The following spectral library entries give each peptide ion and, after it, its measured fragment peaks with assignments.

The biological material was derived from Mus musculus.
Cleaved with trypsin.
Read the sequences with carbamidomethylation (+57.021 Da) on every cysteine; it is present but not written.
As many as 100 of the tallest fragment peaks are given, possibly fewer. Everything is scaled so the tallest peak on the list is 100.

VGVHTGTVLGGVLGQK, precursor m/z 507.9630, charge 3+
101.071 ... 6 imm Q
102.055 ... 14
110.072 ... 23 imm H
115.050 ... 7
119.049 ... 5
120.081 ... 22
129.065 ... 5
129.102 ... 100 a2
130.086 ... 10 y1-NH3
132.077 ... 27
136.076 ... 81
147.044 ... 5
147.113 ... 21 y1
155.119 ... 4
159.091 ... 4
171.111 ... 5
175.118 ... 16
181.097 ... 23
183.113 ... 5
183.149 ... 6
185.165 ... 7
187.108 ... 4
197.128 ... 6
199.161 ... 6
199.180 ... 62
201.122 ... 15
212.139 ... 4
213.160 ... 7
214.118 ... 11 internal GGV
215.140 ... 5
216.134 ... 4
226.081 ... 16
227.175 ... 32
234.145 ... 7
243.108 ... 12
243.133 ... 8
244.114 ... 5
258.144 ... 8 y2-NH3
267.108 ... 6
275.101 ... 8
275.171 ... 5 y2
276.166 ... 8
292.128 ... 21
297.154 ... 5
299.171 ... 4 internal LGQ
302.168 ... 7
304.164 ... 4
312.104 ... 4
315.168 ... 4 y3-NH3
327.203 ... 4 internal VLGG
329.784 ... 4
332.193 ... 20 y3
356.217 ... 13
361.180 ... 7
362.215 ... 8
381.213 ... 12
382.215 ... 15
393.224 ... 6 b4
395.681 ... 6
395.990 ... 4
405.207 ... 9
441.736 ... 6
445.274 ... 21 y4
448.216 ... 28
451.253 ... 14
482.217 ... 4
490.240 ... 7
490.732 ... 11
492.242 ... 5
493.248 ... 5
510.258 ... 5
511.256 ... 10
533.297 ... 4
561.300 ... 43
601.363 ... 16 y6
615.346 ... 10 b14-H2O^2
616.343 ... 11
623.336 ... 8
624.346 ... 22 a7
625.341 ... 15 y13-NH3^2
634.331 ... 23 b7-H2O
641.359 ... 4 y7-NH3
652.342 ... 22 b7
658.387 ... 65 y7
660.365 ... 38
715.384 ... 5
723.405 ... 9
733.402 ... 21 b8-H2O
751.409 ... 31 b8
752.402 ... 6
771.401 ... 18
772.415 ... 24
789.410 ... 85
804.448 ... 5
812.340 ... 4
902.489 ... 15
903.440 ... 4
910.444 ... 7
978.531 ... 9 b11
1037.461 ... 4
Assignment confidence: 0.99

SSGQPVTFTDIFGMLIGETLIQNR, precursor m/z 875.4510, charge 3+
102.055 ... 4 imm E
104.053 ... 18 imm M
110.072 ... 3
113.521 ... 2
117.535 ... 2
120.081 ... 23 imm F
129.066 ... 3
129.102 ... 6
136.076 ... 5
147.076 ... 5 a2
147.113 ... 3
159.091 ... 2
169.133 ... 5 internal PV-CO
171.113 ... 3 internal IG
175.071 ... 11 b2
175.119 ... 12 y1
186.088 ... 5 internal GQ
187.071 ... 3 internal GE
197.128 ... 3 internal PV
199.180 ... 5 internal LI-CO
201.122 ... 4 internal VT
203.118 ... 2
205.096 ... 4 internal FG
214.082 ... 2 b3-H2O
215.140 ... 3 internal TL
227.174 ... 2 internal LI
242.148 ... 2 internal IQ
249.120 ... 14
270.109 ... 3
272.135 ... 4 y2-NH3
273.118 ... 2 internal SGQ
280.167 ... 4 internal PVT-H2O
283.103 ... 2
284.198 ... 2 internal LIG
289.163 ... 9 y2
298.176 ... 4 internal PVT
332.158 ... 4 a4
342.142 ... 2 b4-H2O
357.180 ... 2
360.151 ... 16 b4
364.150 ... 2 internal FTD
383.192 ... 4
400.201 ... 2
401.204 ... 4 internal IGET
417.220 ... 22 y3
445.244 ... 4 internal PVTF
465.200 ... 2 internal TFTD
496.269 ... 2
530.304 ... 29 y4
534.844 ... 2
546.291 ... 3 internal PVTFT
556.273 ... 7 b6
638.294 ... 3
643.391 ... 15 y5
657.321 ... 4 b7
661.322 ... 9 internal PVTFTD
669.323 ... 7
678.341 ... 2
734.842 ... 3
744.438 ... 22 y6
746.405 ... 2 y13^2
756.401 ... 3
764.365 ... 3
774.398 ... 6
778.387 ... 2
782.365 ... 4
804.387 ... 3 b8
832.424 ... 2
857.432 ... 2
873.480 ... 17 y7
883.401 ... 2
895.440 ... 3
912.488 ... 7 y8-H2O
913.465 ... 6 y8-NH3
914.456 ... 3
930.500 ... 100 y8
932.491 ... 4
979.518 ... 3
981.458 ... 2
1020.461 ... 5 b10
1025.568 ... 3 y9-H2O
1026.510 ... 4
1043.583 ... 43 y9
1109.539 ... 4
1116.541 ... 2
1133.539 ... 9 b11
1134.565 ... 3
1156.668 ... 10 y10
1222.615 ... 4
1224.579 ... 2
1319.640 ... 5
1320.606 ... 3 b13-NH3
1337.636 ... 17 b13
1344.725 ... 7 y12
1345.705 ... 2
1468.667 ... 7 b14
1491.818 ... 2
1581.765 ... 3 b15
Assignment confidence: 0.99

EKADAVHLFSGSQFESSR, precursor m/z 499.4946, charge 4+
101.071 ... 17 imm Q
102.055 ... 14 a1
103.054 ... 4
110.072 ... 24 imm H
112.087 ... 4 imm R-NH3
120.081 ... 100 imm F
129.065 ... 5
129.102 ... 38
129.113 ... 4 imm R
130.086 ... 4
136.075 ... 8
141.102 ... 7
143.117 ... 4
145.061 ... 3 internal SG
147.113 ... 9
157.061 ... 9 internal SS-H2O
158.092 ... 7 y1-NH3
169.097 ... 5
175.072 ... 10 internal SS
175.119 ... 33 y1
183.148 ... 9
187.143 ... 3
199.070 ... 3
203.066 ... 21
211.143 ... 5
212.538 ... 4
215.139 ... 4
216.098 ... 3 internal SQ
221.128 ... 7
222.123 ... 4
223.155 ... 4 internal HL-CO
231.112 ... 11
235.106 ... 4 internal FS
240.134 ... 18 b2-H2O
244.165 ... 4
245.124 ... 5 y2-NH3
249.122 ... 5 b5-H2O^2
251.149 ... 6 internal HL
255.145 ... 36
258.144 ... 4 b2
262.149 ... 9 y2
272.171 ... 6
274.103 ... 3
277.118 ... 3 internal FE
294.677 ... 6
298.104 ... 4
313.150 ... 3 y5^2
329.181 ... 5 b3
332.155 ... 3 y3-NH3
349.182 ... 63 y3
367.185 ... 8 b7-H2O^2
368.174 ... 6 y6-H2O^2
376.186 ... 9 b7^2
376.550 ... 7
408.904 ... 29
423.723 ... 4 b8-H2O^2
426.199 ... 4 b4-H2O
432.732 ... 5 b8^2
459.255 ... 7
460.214 ... 15 y4-H2O
478.224 ... 57 y4
479.222 ... 6
479.572 ... 4
482.268 ... 4
489.275 ... 4
515.799 ... 4
540.774 ... 8 b10-H2O^2
549.781 ... 3 b10^2
555.316 ... 5
560.289 ... 4
564.324 ... 42
567.358 ... 4
569.287 ... 9 b11-H2O^2
578.296 ... 15 b11^2
588.342 ... 6
596.303 ... 5 b6-H2O
603.791 ... 4
607.306 ... 7
612.854 ... 43
618.331 ... 8
621.318 ... 8
621.811 ... 4 b12^2
625.294 ... 57 y5
630.321 ... 5
637.349 ... 5
703.372 ... 6
733.364 ... 8 b7-H2O
736.322 ... 9 y6-NH3
751.371 ... 5 b7
754.382 ... 7
816.454 ... 5
821.358 ... 5
841.414 ... 4
846.449 ... 7 b8-H2O
864.446 ... 5
917.504 ... 14
967.451 ... 5
1011.525 ... 4 b9
1030.589 ... 4
1127.643 ... 9
Assignment confidence: 0.99

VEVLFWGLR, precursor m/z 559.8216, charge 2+
101.071 ... 6
102.055 ... 12 imm E
110.071 ... 6
120.081 ... 32 imm F
127.050 ... 2
129.066 ... 10
129.102 ... 100
130.065 ... 2
130.086 ... 13
136.076 ... 26
136.087 ... 2
141.102 ... 4
143.118 ... 2
145.097 ... 3
147.113 ... 16
153.066 ... 3
158.092 ... 3 y1-NH3
159.091 ... 6 imm W
170.060 ... 8
171.076 ... 17
173.056 ... 2
173.128 ... 4
175.119 ... 13 y1
183.113 ... 5
183.149 ... 2
185.165 ... 10 internal VL-CO
187.087 ... 3
187.144 ... 4
189.087 ... 10
195.076 ... 9
195.112 ... 3
197.128 ... 4
199.071 ... 4
201.123 ... 70 a2
207.113 ... 3
212.103 ... 3
213.087 ... 13
213.160 ... 6 internal VL
215.139 ... 8
217.082 ... 11
229.118 ... 79 b2
233.165 ... 5 internal LF-CO
235.108 ... 4
240.134 ... 2
242.186 ... 8
243.133 ... 6
257.196 ... 3
259.091 ... 4
261.159 ... 3 internal LF
272.175 ... 2
275.207 ... 12
280.166 ... 2
288.203 ... 3 y2
308.160 ... 4
312.155 ... 2
328.187 ... 16 b3
345.224 ... 10 y3
348.191 ... 4
354.166 ... 4
372.179 ... 3
388.290 ... 6
391.177 ... 2 internal FWG
423.189 ... 2
425.202 ... 2
441.199 ... 3
443.214 ... 3
458.224 ... 3
514.276 ... 4 y4-NH3
524.237 ... 2
531.304 ... 22 y4
542.247 ... 2
551.358 ... 6
557.375 ... 2
567.315 ... 2
569.281 ... 2
571.306 ... 3
622.390 ... 4
654.345 ... 4
661.347 ... 4 y5-NH3
670.300 ... 2
678.372 ... 52 y5
682.341 ... 3
726.408 ... 2
732.369 ... 4
735.473 ... 4
774.426 ... 2
783.398 ... 2
784.385 ... 3
791.455 ... 50 y6
837.973 ... 2
838.472 ... 4
847.462 ... 3
864.504 ... 3
890.524 ... 57 y7
993.559 ... 5
994.568 ... 6
995.557 ... 2
1019.569 ... 13 y8
1020.557 ... 3
1122.651 ... 2
Assignment confidence: 0.99

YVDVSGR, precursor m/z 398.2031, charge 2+
101.071 ... 3
102.055 ... 5
104.053 ... 2
105.066 ... 3
110.072 ... 23
112.076 ... 2
112.087 ... 4 imm R-NH3
115.087 ... 3
116.071 ... 3
119.049 ... 4
120.081 ... 21
122.071 ... 2
129.066 ... 3
129.102 ... 27
130.087 ... 11
136.076 ... 100 imm Y
143.118 ... 2
147.113 ... 15
150.066 ... 4
155.081 ... 2
157.133 ... 2
158.092 ... 7 y1-NH3
165.102 ... 2
166.061 ... 2
167.094 ... 2
169.097 ... 2 internal VS-H2O
171.113 ... 2
173.128 ... 4
175.119 ... 27 y1
178.060 ... 4
185.165 ... 23
187.107 ... 10 internal VS
188.071 ... 4
190.122 ... 2
195.087 ... 4
197.128 ... 2
201.122 ... 3
204.135 ... 2
213.159 ... 3
216.098 ... 3
221.129 ... 2
222.131 ... 2
226.081 ... 2
226.118 ... 2
232.140 ... 3 y2
233.092 ... 4
235.144 ... 60 a2
237.134 ... 3
244.093 ... 2
244.165 ... 2
246.156 ... 2
249.159 ... 2
251.103 ... 8
251.150 ... 2
254.653 ... 4
260.197 ... 3
263.138 ... 6 b2
263.658 ... 11
272.168 ... 2
274.187 ... 6
283.165 ... 6
288.203 ... 3
292.169 ... 14
296.135 ... 2
303.214 ... 6
312.175 ... 2
319.172 ... 8 y3
339.705 ... 2
341.218 ... 3
348.711 ... 14
357.173 ... 2
366.174 ... 10
370.257 ... 2
378.167 ... 4 b3
383.216 ... 3
389.254 ... 10
418.241 ... 25 y4
421.147 ... 4
422.151 ... 4
483.240 ... 2
500.251 ... 2
506.244 ... 2
515.255 ... 2 y5-H2O
516.243 ... 4 y5-NH3
517.277 ... 5
526.313 ... 6
530.284 ... 2
531.280 ... 2
533.267 ... 83 y5
546.344 ... 2
581.306 ... 3
583.331 ... 46
595.282 ... 2
598.272 ... 2
611.321 ... 2
612.262 ... 2
631.337 ... 4
632.336 ... 20 y6
647.264 ... 2
696.419 ... 11
Assignment confidence: 0.99

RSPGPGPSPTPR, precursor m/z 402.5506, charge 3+
101.071 ... 14
102.055 ... 13
110.072 ... 100
112.087 ... 9 imm R-NH3
115.087 ... 7
116.071 ... 6
120.081 ... 11
129.065 ... 5
129.102 ... 64
130.087 ... 25
133.043 ... 4
136.076 ... 25
141.066 ... 9
143.118 ... 7
147.113 ... 32
155.081 ... 8
157.097 ... 16
158.091 ... 11 y1-NH3
159.076 ... 7
171.112 ... 5
173.128 ... 6
175.119 ... 77 y1
183.112 ... 8
185.093 ... 10
187.071 ... 9
195.112 ... 5
201.123 ... 14
204.134 ... 5
213.086 ... 4
215.138 ... 5
226.118 ... 5
228.134 ... 5
235.639 ... 6 y4^2
239.114 ... 8
244.139 ... 4 b2
246.094 ... 6
249.098 ... 5
254.162 ... 14 y2-H2O
258.144 ... 6
260.197 ... 11
262.151 ... 10
267.108 ... 11
267.643 ... 4 b6-H2O^2
272.135 ... 4
272.170 ... 6 y2
276.648 ... 5 b6^2
286.151 ... 7
301.129 ... 7
303.176 ... 6
304.160 ... 9
315.175 ... 7
337.161 ... 7
337.669 ... 5
340.141 ... 7
350.679 ... 7
353.123 ... 11
369.187 ... 8
374.221 ... 12
375.220 ... 11
380.196 ... 4
382.117 ... 6
385.219 ... 7
389.213 ... 4
393.703 ... 4
395.667 ... 9
398.214 ... 34 b4
422.214 ... 6
435.235 ... 19
448.216 ... 4
466.686 ... 9
470.272 ... 29 y4
491.180 ... 9
503.255 ... 10
504.262 ... 18
518.294 ... 8
519.176 ... 6
519.304 ... 15
524.290 ... 7 a6
538.299 ... 13
552.289 ... 35 b6
557.304 ... 12 y5
567.288 ... 4
576.271 ... 20
617.346 ... 15
629.312 ... 7
647.356 ... 9
654.353 ... 9 y6
667.341 ... 24
673.326 ... 10
686.362 ... 5
687.348 ... 5
703.368 ... 8
704.375 ... 40
705.260 ... 10
705.357 ... 10
711.378 ... 9 y7
732.364 ... 6
767.434 ... 6
795.425 ... 5
796.431 ... 5
Assignment confidence: 0.99